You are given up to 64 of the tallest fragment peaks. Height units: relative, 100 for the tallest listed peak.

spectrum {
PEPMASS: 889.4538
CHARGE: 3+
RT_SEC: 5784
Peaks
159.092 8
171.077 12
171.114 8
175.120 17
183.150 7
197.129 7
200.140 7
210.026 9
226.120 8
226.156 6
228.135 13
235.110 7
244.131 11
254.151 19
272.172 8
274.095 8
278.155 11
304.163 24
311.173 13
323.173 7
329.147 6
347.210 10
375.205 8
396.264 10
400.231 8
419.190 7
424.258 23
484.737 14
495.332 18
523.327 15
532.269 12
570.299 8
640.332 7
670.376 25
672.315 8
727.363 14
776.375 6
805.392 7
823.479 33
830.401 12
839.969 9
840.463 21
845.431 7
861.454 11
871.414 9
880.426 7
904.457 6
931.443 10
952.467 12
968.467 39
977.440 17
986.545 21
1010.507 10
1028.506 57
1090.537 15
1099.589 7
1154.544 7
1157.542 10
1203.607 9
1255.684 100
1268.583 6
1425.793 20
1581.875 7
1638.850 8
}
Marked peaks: 175.120 (y1), 272.172 (y2), 670.376 (y6), 830.401 (y7), 931.443 (y8), 1028.506 (y9), 1157.542 (y10), 171.114 (b2), 228.135 (b3), 375.205 (b4), 1638.850 (b15), 1010.507 (y9-18), 1268.583 (y11-17), 200.140 (a3), 347.210 (a4)
Potential peptides:
1. LGGFLLVLHSQTDQEPTC(+57.02)PLGMPR (confidence 0.90)
PTMs: carbamidomethylation on C18; Formula: C117H188N32O35S2; Monoisotopic mass: 2665.3356 Da; Explained intensity: 24%; Backbone bonds with an ion: 10 of 23; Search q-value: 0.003; From protein: Collagen alpha-4(IV) chain (COL4A4, P53420); Observed mass: 2665.340 Da

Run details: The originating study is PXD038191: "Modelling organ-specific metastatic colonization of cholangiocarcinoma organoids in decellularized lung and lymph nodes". The sample was sourced from Homo sapiens. Decellularized human lung and lymph node extracellular matrix scaffolds were profiled by proteomics to define tissue-specific ECM composition. The scaffolds serve as a model of metastatic colonization by cholangiocarcinoma organoids. This deposit covers the decellularized tissue samples, label-free. Experimental condition: material: decellularized lung tissue. Protease used: trypsin. Note that the data were acquired on Orbitrap Fusion Lumos with HCD fragmentation.